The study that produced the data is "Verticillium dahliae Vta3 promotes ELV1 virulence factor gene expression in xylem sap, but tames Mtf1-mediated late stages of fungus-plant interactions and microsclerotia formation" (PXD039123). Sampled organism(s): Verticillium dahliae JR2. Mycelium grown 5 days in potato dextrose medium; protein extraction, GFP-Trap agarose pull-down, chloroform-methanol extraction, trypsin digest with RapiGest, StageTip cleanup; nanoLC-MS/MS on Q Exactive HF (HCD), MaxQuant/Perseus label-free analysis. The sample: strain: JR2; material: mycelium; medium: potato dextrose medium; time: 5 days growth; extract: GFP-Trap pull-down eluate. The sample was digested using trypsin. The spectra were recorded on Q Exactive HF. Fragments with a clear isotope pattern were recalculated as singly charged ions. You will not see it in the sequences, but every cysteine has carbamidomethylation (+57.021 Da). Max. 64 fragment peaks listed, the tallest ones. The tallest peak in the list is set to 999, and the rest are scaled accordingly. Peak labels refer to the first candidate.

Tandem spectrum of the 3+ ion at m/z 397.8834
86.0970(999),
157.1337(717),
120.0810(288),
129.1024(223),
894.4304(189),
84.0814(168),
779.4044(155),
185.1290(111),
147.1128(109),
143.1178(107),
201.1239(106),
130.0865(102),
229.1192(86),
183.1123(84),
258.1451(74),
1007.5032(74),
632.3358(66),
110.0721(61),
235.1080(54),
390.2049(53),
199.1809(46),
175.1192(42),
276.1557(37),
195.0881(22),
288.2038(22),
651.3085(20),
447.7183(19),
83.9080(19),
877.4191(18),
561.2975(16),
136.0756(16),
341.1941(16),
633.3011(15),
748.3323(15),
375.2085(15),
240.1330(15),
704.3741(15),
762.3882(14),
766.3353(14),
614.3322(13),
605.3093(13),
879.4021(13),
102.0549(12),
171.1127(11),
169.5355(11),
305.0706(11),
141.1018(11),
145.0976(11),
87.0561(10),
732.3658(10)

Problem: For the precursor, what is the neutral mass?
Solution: In daltons, 1190.628, from (m/z − 1.00728) × 3.

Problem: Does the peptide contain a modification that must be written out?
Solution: No, none to report.

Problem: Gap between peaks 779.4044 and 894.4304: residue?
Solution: The match is aspartate (D): gap 115.0260, residue mass 115.0269.

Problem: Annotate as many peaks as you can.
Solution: 147.1128 (y1), 276.1557 (y2), 561.2975 (y4), 632.3358 (y5), 779.4044 (y6), 390.2049 (y6²⁺), 894.4304 (y7), 447.7183 (y7²⁺), 185.1290 (b2), 129.1024 (y1-H2O), 130.0865 (y1-NH3), 258.1451 (y2-H2O), 157.1337 (a2), 201.1239 (internal-LD-CO), 229.1192 (internal-LD), 84.0814 (imm. K-NH3), 86.0970 (imm. L/I), 102.0549 (imm. E), 120.0810 (imm. F)

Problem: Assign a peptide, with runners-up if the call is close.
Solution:
1) AILDFAREEK	firm

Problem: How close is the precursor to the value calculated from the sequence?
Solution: The calculated value is m/z 397.8838, and the resulting error is -1.0 ppm.